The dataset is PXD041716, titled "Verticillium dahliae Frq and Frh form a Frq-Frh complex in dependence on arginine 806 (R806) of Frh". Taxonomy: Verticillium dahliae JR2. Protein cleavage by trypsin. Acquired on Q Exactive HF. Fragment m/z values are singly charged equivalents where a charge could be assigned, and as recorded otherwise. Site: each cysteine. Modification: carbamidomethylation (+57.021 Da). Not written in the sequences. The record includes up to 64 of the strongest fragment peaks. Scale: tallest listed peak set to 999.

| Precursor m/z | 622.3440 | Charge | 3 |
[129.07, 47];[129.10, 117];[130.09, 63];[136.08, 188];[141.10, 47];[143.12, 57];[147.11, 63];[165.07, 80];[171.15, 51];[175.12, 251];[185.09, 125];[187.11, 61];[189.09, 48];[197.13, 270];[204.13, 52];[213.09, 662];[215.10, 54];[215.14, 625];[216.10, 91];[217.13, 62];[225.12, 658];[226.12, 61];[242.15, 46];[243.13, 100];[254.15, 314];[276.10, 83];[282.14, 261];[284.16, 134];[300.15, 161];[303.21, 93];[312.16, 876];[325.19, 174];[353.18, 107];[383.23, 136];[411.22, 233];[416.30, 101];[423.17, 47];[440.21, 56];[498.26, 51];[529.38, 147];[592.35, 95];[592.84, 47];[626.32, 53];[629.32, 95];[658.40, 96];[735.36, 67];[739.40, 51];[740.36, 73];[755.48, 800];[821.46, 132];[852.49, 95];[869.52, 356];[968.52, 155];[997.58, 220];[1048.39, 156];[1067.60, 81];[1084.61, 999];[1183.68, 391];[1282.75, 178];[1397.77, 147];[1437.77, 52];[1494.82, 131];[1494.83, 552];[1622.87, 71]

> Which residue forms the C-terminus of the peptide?
R (arginine).

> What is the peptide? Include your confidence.
ELGAPDVVSQNPELLKR (prob. 99%)

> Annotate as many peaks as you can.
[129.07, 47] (internal GA);[129.10, 117] (n/a);[130.09, 63] (n/a);[136.08, 188] (n/a);[141.10, 47] (n/a);[143.12, 57] (n/a);[147.11, 63] (n/a);[165.07, 80] (n/a);[171.15, 51] (n/a);[175.12, 251] (y1);[185.09, 125] (internal PD-28);[187.11, 61] (internal VS);[189.09, 48] (n/a);[197.13, 270] (n/a);[204.13, 52] (n/a);[213.09, 662] (internal PD);[215.10, 54] (internal DV);[215.14, 625] (a2);[216.10, 91] (internal SQ);[217.13, 62] (n/a);[225.12, 658] (b2-18);[226.12, 61] (b2-18+i);[242.15, 46] (internal LGA);[243.13, 100] (b2);[254.15, 314] (n/a);[276.10, 83] (n/a);[282.14, 261] (b3-18);[284.16, 134] (n/a);[300.15, 161] (b3);[303.21, 93] (y2);[312.16, 876] (internal PDV);[325.19, 174] (n/a);[353.18, 107] (b4-18);[383.23, 136] (n/a);[411.22, 233] (internal PDVV);[416.30, 101] (y3);[423.17, 47] (n/a);[440.21, 56] (n/a);[498.26, 51] (internal PDVVS);[529.38, 147] (y4);[592.35, 95] (y10^2);[592.84, 47] (n/a);[626.32, 53] (internal PDVVSQ);[629.32, 95] (n/a);[658.40, 96] (n/a);[735.36, 67] (n/a);[739.40, 51] (y13-17^2);[740.36, 73] (n/a);[755.48, 800] (y6);[821.46, 132] (n/a);[852.49, 95] (y7-17);[869.52, 356] (y7);[968.52, 155] (n/a);[997.58, 220] (y8);[1048.39, 156] (n/a);[1067.60, 81] (y9-17);[1084.61, 999] (y9);[1183.68, 391] (y10);[1282.75, 178] (y11);[1397.77, 147] (y12);[1437.77, 52] (n/a);[1494.82, 131] (n/a);[1494.83, 552] (y13);[1622.87, 71] (y15)

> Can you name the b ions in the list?
b2 and b3.